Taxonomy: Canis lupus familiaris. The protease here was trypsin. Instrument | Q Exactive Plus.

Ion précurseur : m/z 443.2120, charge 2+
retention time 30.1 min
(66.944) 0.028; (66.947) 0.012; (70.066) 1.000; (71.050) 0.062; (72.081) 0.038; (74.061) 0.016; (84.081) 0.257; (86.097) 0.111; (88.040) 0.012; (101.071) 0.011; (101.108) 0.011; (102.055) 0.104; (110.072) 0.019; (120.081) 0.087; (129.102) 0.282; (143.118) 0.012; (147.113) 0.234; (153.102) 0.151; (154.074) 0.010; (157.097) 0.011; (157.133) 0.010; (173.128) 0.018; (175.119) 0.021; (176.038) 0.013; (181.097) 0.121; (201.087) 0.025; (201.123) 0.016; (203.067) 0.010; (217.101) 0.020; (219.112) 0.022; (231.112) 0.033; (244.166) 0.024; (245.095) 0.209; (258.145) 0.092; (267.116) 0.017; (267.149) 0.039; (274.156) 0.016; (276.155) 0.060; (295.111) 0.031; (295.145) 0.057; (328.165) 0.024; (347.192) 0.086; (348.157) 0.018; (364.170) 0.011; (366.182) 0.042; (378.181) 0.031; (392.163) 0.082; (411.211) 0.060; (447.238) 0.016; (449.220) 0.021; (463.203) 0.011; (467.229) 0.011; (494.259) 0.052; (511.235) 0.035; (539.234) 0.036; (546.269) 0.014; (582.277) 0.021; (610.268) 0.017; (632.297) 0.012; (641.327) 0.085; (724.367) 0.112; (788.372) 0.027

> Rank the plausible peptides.
PM(ox)FFAEK
Assignment confidence: 0.90
Other possibilities: P(ox)MFFAEK (prob. 0.05)
The peaks do not settle the modification site.

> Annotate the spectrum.
147.113 [y1] | 276.155 [y2] | 347.192 [y3] | 494.259 [y4] | 641.327 [y5] | 245.095 [b2] | 392.163 [b3] | 539.234 [b4] | 610.268 [b5] | 129.102 [y1-H2O] | 258.145 [y2-H2O] | 724.367 [y6-CH4SO] | 181.097 [b2-CH4SO] | 328.165 [b3-CH4SO] | 546.269 [b5-CH4SO] | 217.101 [a2] | 364.170 [a3] | 511.235 [a4] | 582.277 [a5] | 411.211 [p-CH4SO 2+] | 201.087 [int AE] | 219.112 [int FA] | 267.116 [int M(ox)F-CO] | 267.149 [int FF-CO] | 295.111 [int M(ox)F] | 295.145 [int FF] | 348.157 [int FAE] | 366.182 [int FFA] | 70.066 [imm(P)] | 84.081 [imm(K-NH3)] | 101.108 [imm(K)] | 102.055 [imm(E)] | 120.081 [imm(F)]